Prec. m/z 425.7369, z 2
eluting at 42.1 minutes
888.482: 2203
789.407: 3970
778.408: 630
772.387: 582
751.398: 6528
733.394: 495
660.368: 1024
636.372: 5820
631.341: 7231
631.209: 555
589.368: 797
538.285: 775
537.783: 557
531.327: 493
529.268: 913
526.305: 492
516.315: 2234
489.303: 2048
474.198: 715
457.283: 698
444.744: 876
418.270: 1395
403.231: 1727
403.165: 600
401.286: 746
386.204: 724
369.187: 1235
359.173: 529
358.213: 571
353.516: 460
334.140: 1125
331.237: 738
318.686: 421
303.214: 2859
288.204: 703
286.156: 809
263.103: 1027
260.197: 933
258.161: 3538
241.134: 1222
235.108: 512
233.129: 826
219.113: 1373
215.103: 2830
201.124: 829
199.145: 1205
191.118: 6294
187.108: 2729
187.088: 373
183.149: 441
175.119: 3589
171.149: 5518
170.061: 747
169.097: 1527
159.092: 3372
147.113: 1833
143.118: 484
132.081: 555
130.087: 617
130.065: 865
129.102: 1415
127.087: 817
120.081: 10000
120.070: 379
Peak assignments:
| m/z | ion |
|---|---|
| 120.08 | imm. F |
| 751.40 | y7 |
| 636.37 | y6 |
| 215.10 | b2 |
| 187.11 | a2 |
| 489.30 | y5 |
| 147.11 | y1 |
| 129.10 | y1-18 |
| 418.27 | y4 |
| 334.14 | internal-DFA |
| 260.20 | y2 |
| 201.12 | y4-17(2+) |
| 331.24 | y3 |
| 130.09 | y1-17 |
| 733.39 | y7-18 |
| 318.69 | y6(2+) |
Proposed sequence: VDFASALK
Estimated confidence: high, 99%
Mods: none
Formula: C39H63N9O12
Mass error: -0.4 ppm
Intensity explained: 36%
Backbone bonds with an ion: 7 of 7
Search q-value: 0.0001
Source protein: Microtubule-actin cross-linking factor 1, isoforms 1/2/3/4 (Macf1, Q9QXZ0)
Residues: 2665-2672
Observed mass: 849.459 Da
Order not shown by the fragments: none
Likely interfering peptide: VVWVEEIDKR (3+), giving y1 175.12, b2 199.15, y2 303.21, y4 531.33, y5 660.37, y6 789.41, y7 888.48

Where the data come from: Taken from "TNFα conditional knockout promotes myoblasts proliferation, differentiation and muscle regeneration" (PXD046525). Species: Mus musculus. Sample details: material: primary myoblasts; genotype: floxed control (Tnf flox); time: 2 days differentiation; extract: nuclear protein fraction. The digestion used trypsin. Spectra were recorded on Orbitrap Exploris 480 using HCD fragmentation.